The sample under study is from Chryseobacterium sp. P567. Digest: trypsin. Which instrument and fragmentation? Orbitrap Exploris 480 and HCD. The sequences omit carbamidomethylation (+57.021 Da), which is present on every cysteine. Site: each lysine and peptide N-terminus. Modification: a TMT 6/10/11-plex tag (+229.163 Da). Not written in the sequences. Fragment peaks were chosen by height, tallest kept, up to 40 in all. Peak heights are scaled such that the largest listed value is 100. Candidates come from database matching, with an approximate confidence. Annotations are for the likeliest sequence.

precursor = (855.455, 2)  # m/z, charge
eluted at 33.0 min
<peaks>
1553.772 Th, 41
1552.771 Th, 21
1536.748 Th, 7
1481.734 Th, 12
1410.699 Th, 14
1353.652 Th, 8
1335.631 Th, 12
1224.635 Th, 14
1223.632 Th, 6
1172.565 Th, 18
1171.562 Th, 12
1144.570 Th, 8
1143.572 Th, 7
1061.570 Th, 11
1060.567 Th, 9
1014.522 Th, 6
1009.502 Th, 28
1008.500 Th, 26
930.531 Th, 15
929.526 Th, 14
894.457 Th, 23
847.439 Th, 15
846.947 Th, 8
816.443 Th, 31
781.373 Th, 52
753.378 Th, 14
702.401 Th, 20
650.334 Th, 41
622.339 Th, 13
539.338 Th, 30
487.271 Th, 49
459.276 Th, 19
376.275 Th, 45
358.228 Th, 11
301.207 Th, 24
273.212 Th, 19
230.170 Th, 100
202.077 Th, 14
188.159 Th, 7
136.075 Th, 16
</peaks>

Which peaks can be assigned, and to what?
y1 +K: 376.275
y2 +Y: 539.338
y3 +Y: 702.401
y4 +N: 816.443
y5 +I: 929.526
y6 +M: 1060.567
y7 +Y: 1223.632
b1 +A: 301.207
b2 +G: 358.228
b3 +E: 487.271
b4 +Y: 650.334
b5 +M: 781.373
b6 +I: 894.457
b7 +N: 1008.500
b8 +Y: 1171.562
a1: 273.212
a3: 459.276
a4: 622.339
a5: 753.378
a8: 1143.572
Imm-Y: 136.075
intact tag: 230.170
y5 M+1: 930.531
b7 M+1: 1009.502
y6 M+1: 1061.570
a8 M+1: 1144.570

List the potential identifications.
AGEYMINYYK
ID confidence: 99%